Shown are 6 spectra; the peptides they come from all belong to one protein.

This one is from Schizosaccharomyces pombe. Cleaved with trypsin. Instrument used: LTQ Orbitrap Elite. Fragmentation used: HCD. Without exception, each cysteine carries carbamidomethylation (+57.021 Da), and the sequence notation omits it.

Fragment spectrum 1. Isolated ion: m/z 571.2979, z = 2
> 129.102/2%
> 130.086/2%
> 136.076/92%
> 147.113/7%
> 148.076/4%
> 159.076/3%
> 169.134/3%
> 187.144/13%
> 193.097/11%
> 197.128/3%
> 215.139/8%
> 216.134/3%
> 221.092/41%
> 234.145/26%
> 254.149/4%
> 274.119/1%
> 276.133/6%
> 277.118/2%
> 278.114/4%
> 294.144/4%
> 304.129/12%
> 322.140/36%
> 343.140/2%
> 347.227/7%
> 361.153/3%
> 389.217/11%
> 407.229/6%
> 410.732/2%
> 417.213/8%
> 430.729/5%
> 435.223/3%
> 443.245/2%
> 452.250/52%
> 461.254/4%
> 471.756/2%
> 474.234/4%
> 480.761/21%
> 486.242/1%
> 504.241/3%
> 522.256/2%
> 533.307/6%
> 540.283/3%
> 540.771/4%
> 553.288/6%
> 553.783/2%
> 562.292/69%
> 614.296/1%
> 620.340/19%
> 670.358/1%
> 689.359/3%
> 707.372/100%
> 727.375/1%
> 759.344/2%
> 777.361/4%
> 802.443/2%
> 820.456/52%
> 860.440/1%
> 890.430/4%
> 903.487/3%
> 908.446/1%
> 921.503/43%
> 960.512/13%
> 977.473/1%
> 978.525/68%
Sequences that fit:
* YGTLSSWISK 99%
Assigned peaks:
| m/z | ion |
|---|---|
| 147.11 | y1 |
| 234.15 | y2 |
| 347.23 | y3 |
| 533.31 | y4 |
| 620.34 | y5 |
| 707.37 | y6 |
| 820.46 | y7 |
| 410.73 | y7^2+ |
| 921.50 | y8 |
| 461.25 | y8^2+ |
| 978.53 | y9 |
| 221.09 | b2 |
| 322.14 | b3 |
| 435.22 | b4 |
| 522.26 | b5 |
| 908.45 | b8 |
| 129.10 | y1-H2O |
| 130.09 | y1-NH3 |
| 216.13 | y2-H2O |
| 689.36 | y6-H2O |
| 802.44 | y7-H2O |
| 903.49 | y8-H2O |
| 452.25 | y8-H2O^2+ |
| 960.51 | y9-H2O |
| 480.76 | y9-H2O^2+ |
| 304.13 | b3-H2O |
| 417.21 | b4-H2O |
| 504.24 | b5-H2O |
| 777.36 | b7-H2O |
| 977.47 | b9-H2O |
| 193.10 | a2 |
| 294.14 | a3 |
| 407.23 | a4 |
| 562.29 | precursor-H2O^2+ |
| 159.08 | int(GT) |
| 187.14 | int(TL-CO) |
| 197.13 | int(TL-H2O) |
| 215.14 | int(TL) |
| 274.12 | int(SW) |
| 343.14 | int(SSW-H2O) |
| 361.15 | int(SSW) |
| 474.23 | int(LSSW) |
| 136.08 | imm(Y) |

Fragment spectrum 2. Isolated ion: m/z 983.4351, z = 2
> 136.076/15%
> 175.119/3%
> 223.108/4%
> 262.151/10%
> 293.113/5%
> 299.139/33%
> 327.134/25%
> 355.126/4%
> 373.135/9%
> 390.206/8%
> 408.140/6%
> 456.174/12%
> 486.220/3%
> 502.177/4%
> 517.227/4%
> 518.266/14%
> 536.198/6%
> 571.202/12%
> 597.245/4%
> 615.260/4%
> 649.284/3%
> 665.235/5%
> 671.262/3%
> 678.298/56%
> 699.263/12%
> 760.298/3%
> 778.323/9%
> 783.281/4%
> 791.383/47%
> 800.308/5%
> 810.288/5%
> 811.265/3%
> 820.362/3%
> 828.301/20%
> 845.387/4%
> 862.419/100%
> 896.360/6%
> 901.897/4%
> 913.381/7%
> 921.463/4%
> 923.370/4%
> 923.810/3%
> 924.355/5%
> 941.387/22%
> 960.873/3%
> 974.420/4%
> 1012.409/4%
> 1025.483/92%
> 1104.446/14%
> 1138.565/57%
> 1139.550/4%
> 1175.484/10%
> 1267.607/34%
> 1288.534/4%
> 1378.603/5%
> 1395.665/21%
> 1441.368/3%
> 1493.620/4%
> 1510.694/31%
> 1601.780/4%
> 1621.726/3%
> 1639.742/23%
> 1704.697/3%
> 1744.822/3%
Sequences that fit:
* YYEDQELYALCQQSR 99%
Assigned peaks:
| m/z | ion |
|---|---|
| 175.12 | y1 |
| 262.15 | y2 |
| 390.21 | y3 |
| 518.27 | y4 |
| 678.30 | y5 |
| 791.38 | y6 |
| 862.42 | y7 |
| 1025.48 | y8 |
| 1138.57 | y9 |
| 1267.61 | y10 |
| 1395.67 | y11 |
| 1510.69 | y12 |
| 1639.74 | y13 |
| 820.36 | y13^2+ |
| 901.90 | y14^2+ |
| 327.13 | b2 |
| 456.17 | b3 |
| 571.20 | b4 |
| 699.26 | b5 |
| 828.30 | b6 |
| 941.39 | b7 |
| 1104.45 | b8 |
| 1175.48 | b9 |
| 1704.70 | b13 |
| 845.39 | y7-NH3 |
| 1621.73 | y13-H2O |
| 810.29 | b6-H2O |
| 923.37 | b7-H2O |
| 924.36 | b7-NH3 |
| 299.14 | a2 |
| 671.26 | a5 |
| 800.31 | a6 |
| 974.42 | precursor-H2O^2+ |
| 293.11 | int(YE) |
| 355.13 | int(EDQ-H2O) |
| 373.14 | int(EDQ) |
| 408.14 | int(YED) |
| 486.22 | int(DQEL) |
| 502.18 | int(EDQE) |
| 536.20 | int(YEDQ) |
| 136.08 | imm(Y) |

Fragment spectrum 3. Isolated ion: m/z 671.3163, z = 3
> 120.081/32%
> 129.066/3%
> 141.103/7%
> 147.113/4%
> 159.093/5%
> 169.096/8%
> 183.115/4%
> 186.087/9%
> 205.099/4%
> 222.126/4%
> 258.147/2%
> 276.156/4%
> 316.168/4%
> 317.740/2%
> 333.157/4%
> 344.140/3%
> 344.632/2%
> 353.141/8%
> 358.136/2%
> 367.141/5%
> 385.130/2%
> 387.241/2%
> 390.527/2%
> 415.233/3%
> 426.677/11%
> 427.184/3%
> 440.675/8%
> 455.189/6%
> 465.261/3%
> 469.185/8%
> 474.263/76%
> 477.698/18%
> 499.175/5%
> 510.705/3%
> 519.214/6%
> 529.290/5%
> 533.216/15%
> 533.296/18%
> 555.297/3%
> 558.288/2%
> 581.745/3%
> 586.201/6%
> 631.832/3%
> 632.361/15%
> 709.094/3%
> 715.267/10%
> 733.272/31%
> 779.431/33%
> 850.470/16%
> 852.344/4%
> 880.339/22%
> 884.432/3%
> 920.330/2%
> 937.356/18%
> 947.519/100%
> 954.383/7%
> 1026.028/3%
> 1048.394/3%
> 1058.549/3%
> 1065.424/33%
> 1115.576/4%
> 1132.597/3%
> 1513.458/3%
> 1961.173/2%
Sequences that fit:
* CSHNSFFGQPAFVGTVEK 99%
Assigned peaks:
| m/z | ion |
|---|---|
| 147.11 | y1 |
| 276.16 | y2 |
| 533.30 | y5 |
| 632.36 | y6 |
| 779.43 | y7 |
| 850.47 | y8 |
| 947.52 | y9 |
| 474.26 | y9^2+ |
| 1132.60 | y11 |
| 385.13 | b3 |
| 499.18 | b4 |
| 586.20 | b5 |
| 733.27 | b6 |
| 367.14 | b6^2+ |
| 880.34 | b7 |
| 440.68 | b7^2+ |
| 937.36 | b8 |
| 469.19 | b8^2+ |
| 1065.42 | b9 |
| 533.22 | b9^2+ |
| 581.75 | b10^2+ |
| 258.15 | y2-H2O |
| 465.26 | y9-H2O^2+ |
| 1058.55 | y10-NH3 |
| 529.29 | y10-H2O^2+ |
| 1115.58 | y11-NH3 |
| 558.29 | y11-NH3^2+ |
| 631.83 | y12-NH3^2+ |
| 715.27 | b6-H2O |
| 358.14 | b6-H2O^2+ |
| 920.33 | b8-NH3 |
| 1048.39 | b9-NH3 |
| 852.34 | a7 |
| 141.10 | int(PA-CO) |
| 169.10 | int(PA) |
| 186.09 | int(GQ) |
| 205.10 | int(FG) |
| 316.17 | int(PAF) |
| 333.16 | int(FGQ) |
| 415.23 | int(PAFV) |
| 120.08 | imm(F) |

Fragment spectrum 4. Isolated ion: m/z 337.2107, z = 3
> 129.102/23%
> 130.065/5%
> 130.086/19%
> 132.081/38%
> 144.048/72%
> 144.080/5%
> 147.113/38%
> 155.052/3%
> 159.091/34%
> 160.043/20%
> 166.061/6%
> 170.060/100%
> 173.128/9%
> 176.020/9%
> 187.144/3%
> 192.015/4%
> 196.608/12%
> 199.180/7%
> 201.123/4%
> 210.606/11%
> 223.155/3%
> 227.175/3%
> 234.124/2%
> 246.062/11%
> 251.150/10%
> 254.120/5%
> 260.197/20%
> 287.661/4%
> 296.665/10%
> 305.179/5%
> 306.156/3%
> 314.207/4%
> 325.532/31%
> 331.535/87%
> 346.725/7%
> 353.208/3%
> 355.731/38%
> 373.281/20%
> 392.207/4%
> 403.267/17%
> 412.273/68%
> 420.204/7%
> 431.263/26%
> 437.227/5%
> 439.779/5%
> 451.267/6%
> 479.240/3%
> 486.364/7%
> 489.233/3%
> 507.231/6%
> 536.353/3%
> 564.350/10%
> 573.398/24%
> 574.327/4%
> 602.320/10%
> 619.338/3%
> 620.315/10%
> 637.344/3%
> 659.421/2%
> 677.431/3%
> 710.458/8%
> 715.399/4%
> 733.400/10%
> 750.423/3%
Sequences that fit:
* WIHSLLIK 99%
Assigned peaks:
| m/z | ion |
|---|---|
| 147.11 | y1 |
| 260.20 | y2 |
| 373.28 | y3 |
| 187.14 | y3^2+ |
| 486.36 | y4 |
| 573.40 | y5 |
| 710.46 | y6 |
| 355.73 | y6^2+ |
| 412.27 | y7^2+ |
| 437.23 | b3 |
| 637.34 | b5 |
| 750.42 | b6 |
| 129.10 | y1-H2O |
| 130.09 | y1-NH3 |
| 346.73 | y6-H2O^2+ |
| 403.27 | y7-H2O^2+ |
| 619.34 | b5-H2O |
| 331.54 | precursor-NH3^3+ |
| 173.13 | int(SL-CO) |
| 199.18 | int(LL-CO) |
| 201.12 | int(SL) |
| 223.16 | int(IH-CO) |
| 227.18 | int(LL) |
| 251.15 | int(IH) |
| 314.21 | int(SLL) |
| 451.27 | int(IHSL) |
| 159.09 | imm(W) |

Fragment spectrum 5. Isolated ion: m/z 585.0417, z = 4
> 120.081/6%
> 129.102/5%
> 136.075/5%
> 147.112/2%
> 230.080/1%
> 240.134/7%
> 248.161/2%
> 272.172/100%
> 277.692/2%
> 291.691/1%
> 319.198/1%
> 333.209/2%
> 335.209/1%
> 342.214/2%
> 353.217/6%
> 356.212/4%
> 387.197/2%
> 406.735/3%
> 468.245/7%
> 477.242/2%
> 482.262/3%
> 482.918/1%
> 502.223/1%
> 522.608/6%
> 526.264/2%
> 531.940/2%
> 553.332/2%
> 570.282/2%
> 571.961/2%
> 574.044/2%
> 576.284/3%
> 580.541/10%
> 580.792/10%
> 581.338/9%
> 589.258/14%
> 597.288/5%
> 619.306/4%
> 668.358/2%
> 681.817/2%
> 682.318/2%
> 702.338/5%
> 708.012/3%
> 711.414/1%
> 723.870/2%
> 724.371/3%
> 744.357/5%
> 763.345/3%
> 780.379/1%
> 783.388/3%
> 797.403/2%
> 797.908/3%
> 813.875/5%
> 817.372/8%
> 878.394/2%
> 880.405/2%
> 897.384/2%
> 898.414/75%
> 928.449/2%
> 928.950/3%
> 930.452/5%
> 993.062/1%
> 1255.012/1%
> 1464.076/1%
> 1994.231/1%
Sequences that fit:
* SKRPIETYNKDNFFDYATK 99%
Assigned peaks:
| m/z | ion |
|---|---|
| 147.11 | y1 |
| 248.16 | y2 |
| 319.20 | y3 |
| 482.26 | y4 |
| 597.29 | y5 |
| 744.36 | y6 |
| 681.82 | y11^2+ |
| 763.35 | y12^2+ |
| 813.88 | y13^2+ |
| 878.39 | y14^2+ |
| 708.01 | y17^3+ |
| 291.69 | b5^2+ |
| 711.41 | b6 |
| 356.21 | b6^2+ |
| 406.74 | b7^2+ |
| 723.87 | b12^2+ |
| 482.92 | b12^3+ |
| 797.40 | b13^2+ |
| 531.94 | b13^3+ |
| 928.45 | b15^2+ |
| 619.31 | b15^3+ |
| 129.10 | y1-H2O |
| 580.54 | precursor-H2O^4+ |
| 580.79 | precursor-NH3^4+ |
| 120.08 | imm(F) |
| 136.08 | imm(Y) |
| 682.32 | y11^2+ isotope |
| 724.37 | b12^2+ isotope |
| 797.91 | b13^2+ isotope |
| 928.95 | b15^2+ isotope |

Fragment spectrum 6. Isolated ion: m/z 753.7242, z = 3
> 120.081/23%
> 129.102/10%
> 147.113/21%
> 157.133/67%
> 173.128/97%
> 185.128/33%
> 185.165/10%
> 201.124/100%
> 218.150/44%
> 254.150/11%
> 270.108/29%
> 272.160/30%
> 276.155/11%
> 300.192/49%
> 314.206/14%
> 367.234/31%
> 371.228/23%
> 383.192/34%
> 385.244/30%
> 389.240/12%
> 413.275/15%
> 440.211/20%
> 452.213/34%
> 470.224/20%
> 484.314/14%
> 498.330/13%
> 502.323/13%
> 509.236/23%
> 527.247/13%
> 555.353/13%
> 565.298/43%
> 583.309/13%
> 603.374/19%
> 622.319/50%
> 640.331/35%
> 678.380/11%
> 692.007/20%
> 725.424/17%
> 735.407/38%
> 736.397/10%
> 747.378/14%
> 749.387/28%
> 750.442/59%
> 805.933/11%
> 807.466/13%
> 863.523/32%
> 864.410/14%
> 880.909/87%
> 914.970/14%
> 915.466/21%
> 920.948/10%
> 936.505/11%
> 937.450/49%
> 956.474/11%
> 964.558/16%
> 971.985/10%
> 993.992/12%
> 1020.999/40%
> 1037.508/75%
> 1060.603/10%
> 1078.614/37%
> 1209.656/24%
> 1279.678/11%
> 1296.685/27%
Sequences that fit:
* TVVLSDSNFSMNTLFTLLEK 99%
Assigned peaks:
| m/z | ion |
|---|---|
| 147.11 | y1 |
| 276.16 | y2 |
| 389.24 | y3 |
| 502.32 | y4 |
| 603.37 | y5 |
| 750.44 | y6 |
| 863.52 | y7 |
| 1078.61 | y9 |
| 1209.66 | y10 |
| 1296.69 | y11 |
| 201.12 | b2 |
| 300.19 | b3 |
| 413.28 | b4 |
| 129.10 | y1-H2O |
| 371.23 | y3-H2O |
| 484.31 | y4-H2O |
| 1060.60 | y9-H2O |
| 640.33 | y11-NH3^2+ |
| 971.99 | y17-NH3^2+ |
| 173.13 | a2 |
| 120.08 | imm(F) |

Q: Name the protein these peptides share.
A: Pre-mRNA-splicing factor cwf11 (cwf11, O94508).

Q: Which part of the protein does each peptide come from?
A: WIHSLLIK (198-205), TVVLSDSNFSMNTLFTLLEK (774-793), YGTLSSWISK (817-826), SKRPIETYNKDNFFDYATK (895-913), YYEDQELYALCQQSR (936-950), CSHNSFFGQPAFVGTVEK (1154-1171).

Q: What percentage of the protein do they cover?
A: Of 1284 residues, they cover 90 (7%).